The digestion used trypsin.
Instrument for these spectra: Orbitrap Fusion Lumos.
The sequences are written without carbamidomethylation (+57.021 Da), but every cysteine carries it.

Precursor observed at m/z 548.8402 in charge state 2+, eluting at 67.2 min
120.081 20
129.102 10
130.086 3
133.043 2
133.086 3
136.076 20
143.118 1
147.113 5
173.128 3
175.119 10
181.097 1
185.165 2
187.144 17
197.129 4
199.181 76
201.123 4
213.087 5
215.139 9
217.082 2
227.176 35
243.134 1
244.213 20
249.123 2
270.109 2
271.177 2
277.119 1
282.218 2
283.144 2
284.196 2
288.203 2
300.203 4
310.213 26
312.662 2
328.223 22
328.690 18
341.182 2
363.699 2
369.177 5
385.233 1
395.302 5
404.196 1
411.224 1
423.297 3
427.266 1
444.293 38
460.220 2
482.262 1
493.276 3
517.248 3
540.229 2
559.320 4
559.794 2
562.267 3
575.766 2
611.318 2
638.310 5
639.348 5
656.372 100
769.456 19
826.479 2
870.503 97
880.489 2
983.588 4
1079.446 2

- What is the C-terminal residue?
  Arginine (R)

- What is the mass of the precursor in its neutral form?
  M = (m/z − 1.00728) × 2 = 1095.666 Da.

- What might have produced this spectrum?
  LITLPDGVIR (confidence 99%)

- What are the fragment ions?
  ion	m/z
y1	175.12
int(IT-CO)	187.14
int(IT-H2O)	197.13
a2	199.18
int(PD)	213.09
int(IT)	215.14
b2	227.18
int(PDG)	270.11
y2-NH3	271.18
y2	288.20
b3-H2O	310.21
b3	328.22
y6++	328.69
int(PDGV)	369.18
y7++	385.23
b4-H2O	423.30
y4-NH3	427.27
y4	444.29
int(PDGVI)	482.26
y5	559.32
y6-NH3	639.35
y6	656.37
y7	769.46
y8	870.50
y9	983.59

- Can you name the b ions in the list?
  b2 and b3.

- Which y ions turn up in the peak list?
  y1, y2, y4, y5, y6, y7, y8 and y9.

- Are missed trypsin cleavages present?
  None.

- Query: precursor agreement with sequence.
  Theory gives m/z 548.8399; the error is then +0.6 ppm.